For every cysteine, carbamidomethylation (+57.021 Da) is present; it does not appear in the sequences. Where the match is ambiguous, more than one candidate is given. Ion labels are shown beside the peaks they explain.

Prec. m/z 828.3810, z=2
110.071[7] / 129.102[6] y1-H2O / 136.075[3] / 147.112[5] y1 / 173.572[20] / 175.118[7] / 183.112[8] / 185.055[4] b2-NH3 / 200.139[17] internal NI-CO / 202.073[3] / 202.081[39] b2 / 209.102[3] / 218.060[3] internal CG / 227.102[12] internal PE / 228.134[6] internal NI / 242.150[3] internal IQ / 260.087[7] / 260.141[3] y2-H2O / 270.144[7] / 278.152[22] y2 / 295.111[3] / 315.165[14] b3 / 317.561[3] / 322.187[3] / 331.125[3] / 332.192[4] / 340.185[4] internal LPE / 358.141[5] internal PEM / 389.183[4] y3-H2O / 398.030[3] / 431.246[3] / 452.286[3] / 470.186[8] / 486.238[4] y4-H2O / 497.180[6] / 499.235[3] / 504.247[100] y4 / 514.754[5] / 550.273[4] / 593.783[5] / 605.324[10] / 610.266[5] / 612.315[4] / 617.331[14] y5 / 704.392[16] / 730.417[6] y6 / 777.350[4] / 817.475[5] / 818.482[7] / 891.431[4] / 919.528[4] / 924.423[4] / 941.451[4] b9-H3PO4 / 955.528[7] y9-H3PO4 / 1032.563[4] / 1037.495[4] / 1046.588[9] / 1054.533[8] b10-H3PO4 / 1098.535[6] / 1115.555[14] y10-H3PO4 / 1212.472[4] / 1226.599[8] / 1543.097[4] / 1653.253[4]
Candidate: SNIQCGS[Phospho]VLLPEMK
Conf.: almost certain, 99%
Precursor mass error: +0.9 ppm; Explained intensity: 57%

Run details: The study covers Escherichia coli and Homo sapiens. Purified recombinant PKAc was reduced, alkylated and digested with trypsin (or elastase), then cleaned up on SCX stage tips. Nano-LC on an Easy-Spray C18 column, 60-min gradient, Orbitrap Fusion with HCD data-dependent MS/MS. Conditions of this sample: material: purified recombinant PKA catalytic subunit; genotype: PKAc W196G; method: nano-LC C18, Orbitrap Fusion, HCD DDA.